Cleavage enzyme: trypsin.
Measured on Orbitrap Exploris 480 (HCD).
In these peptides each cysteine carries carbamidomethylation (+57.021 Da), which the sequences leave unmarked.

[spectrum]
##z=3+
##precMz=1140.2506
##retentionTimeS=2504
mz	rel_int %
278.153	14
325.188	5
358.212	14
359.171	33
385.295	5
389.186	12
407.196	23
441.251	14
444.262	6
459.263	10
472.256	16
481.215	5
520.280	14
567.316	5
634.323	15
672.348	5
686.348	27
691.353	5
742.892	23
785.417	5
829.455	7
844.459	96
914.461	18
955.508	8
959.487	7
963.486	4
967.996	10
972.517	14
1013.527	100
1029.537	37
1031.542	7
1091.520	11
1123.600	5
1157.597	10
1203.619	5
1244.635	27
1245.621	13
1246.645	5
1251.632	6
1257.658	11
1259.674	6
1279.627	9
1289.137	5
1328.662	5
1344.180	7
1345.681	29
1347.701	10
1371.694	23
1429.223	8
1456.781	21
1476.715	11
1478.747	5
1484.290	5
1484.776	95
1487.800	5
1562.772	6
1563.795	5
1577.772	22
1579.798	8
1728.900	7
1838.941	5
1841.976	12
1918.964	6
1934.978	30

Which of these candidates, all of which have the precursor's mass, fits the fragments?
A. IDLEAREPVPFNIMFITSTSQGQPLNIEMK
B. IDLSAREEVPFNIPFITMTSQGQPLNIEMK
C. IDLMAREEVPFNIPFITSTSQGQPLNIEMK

B, namely IDLSAREEVPFNIPFITMTSQGQPLNIEMK.

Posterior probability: 99%
Fragment annotation:
y(2)+	278.153
y(3)+	407.196
y(4)+	520.280
y(5)+	634.323
y(7)+	844.459
y(8)+	972.517
y(9)+	1029.537
y(10)+	1157.597
y(11)+	1244.635
y(12)+	1345.681
y(13)+	1476.715
y(14)+	1577.772
y(17)+	1934.978
y(17)++	967.996
y(21)++	1203.619
b(7)+	785.417
b(8)+	914.461
b(9)+	1013.527
b(11)+	1257.658
b(12)+	1371.694
b(12)++	686.348
b(13)+	1484.776
b(13)++	742.892
b(15)+	1728.900
b(16)+	1841.976
y(3)-H2O+	389.186
y(12)-NH3+	1328.662
y(17)-NH3++	959.487
b(23)-NH3++	1279.627
b(28)-NH3++	1562.772
a(13)+	1456.781
NIP internal	325.188
IPF internal	358.212
PFN internal	359.171
PFIT internal	459.263
PFNI internal	472.256
PLNIE internal	567.316
PFITMT internal	691.353